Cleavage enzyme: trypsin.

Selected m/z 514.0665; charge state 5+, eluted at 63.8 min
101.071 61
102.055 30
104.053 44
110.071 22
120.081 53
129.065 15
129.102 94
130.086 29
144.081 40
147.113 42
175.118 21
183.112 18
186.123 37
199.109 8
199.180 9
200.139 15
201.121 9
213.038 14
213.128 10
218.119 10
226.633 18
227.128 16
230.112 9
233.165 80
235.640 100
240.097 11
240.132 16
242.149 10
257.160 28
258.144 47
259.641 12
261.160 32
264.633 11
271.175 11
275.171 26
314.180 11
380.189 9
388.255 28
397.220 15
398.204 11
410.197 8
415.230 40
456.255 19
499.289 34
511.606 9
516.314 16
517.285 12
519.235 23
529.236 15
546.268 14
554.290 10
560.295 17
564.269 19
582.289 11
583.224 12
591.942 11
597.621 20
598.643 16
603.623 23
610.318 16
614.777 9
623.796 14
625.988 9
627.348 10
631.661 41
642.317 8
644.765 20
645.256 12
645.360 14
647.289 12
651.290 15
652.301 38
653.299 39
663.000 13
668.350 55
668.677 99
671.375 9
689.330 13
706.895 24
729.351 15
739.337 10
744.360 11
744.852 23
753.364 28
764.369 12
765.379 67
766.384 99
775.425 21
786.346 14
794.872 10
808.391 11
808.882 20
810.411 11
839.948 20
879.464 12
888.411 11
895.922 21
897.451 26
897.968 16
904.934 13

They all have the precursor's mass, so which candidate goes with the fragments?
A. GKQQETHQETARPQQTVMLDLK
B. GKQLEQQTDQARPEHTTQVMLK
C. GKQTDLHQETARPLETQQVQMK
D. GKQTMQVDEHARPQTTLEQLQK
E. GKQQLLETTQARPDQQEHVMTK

The peptide is GKQTMQVDEHARPQTTLEQLQK (D). b and y ions matched: 5 for A, 3 for B, 5 for C, 21 for D and 4 for E.

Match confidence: 99%
Annotated peaks: imm. Q 101.071 | imm. E 102.055 | imm. M 104.053 | imm. H 110.071 | y1-H2O 129.102 | y1-NH3 130.086 | y1 147.113 | b2 186.123 | b4-H2O++ 199.109 | y2-H2O 257.160 | y2-NH3 258.144 | b5-H2O++ 264.633 | y2 275.171 | b3 314.180 | y3 388.255 | b4-H2O 397.220 | b4-NH3 398.204 | b4 415.230 | y4-NH3 499.289 | y4 516.314 | y13+++ 517.285 | b5-NH3 529.236 | b5 546.268 | y14+++ 560.295 | y15+++ 598.643 | b16+++ 603.623 | y5-H2O 627.348 | y16+++ 631.661 | y5 645.360 | y11++ 671.375 | y12++ 706.895 | y13++ 775.425 | b14-H2O++ 794.872 | y14++ 839.948 | b8 888.411 | b16-H2O++ 895.922 | y15++ 897.451 | b16++ 904.934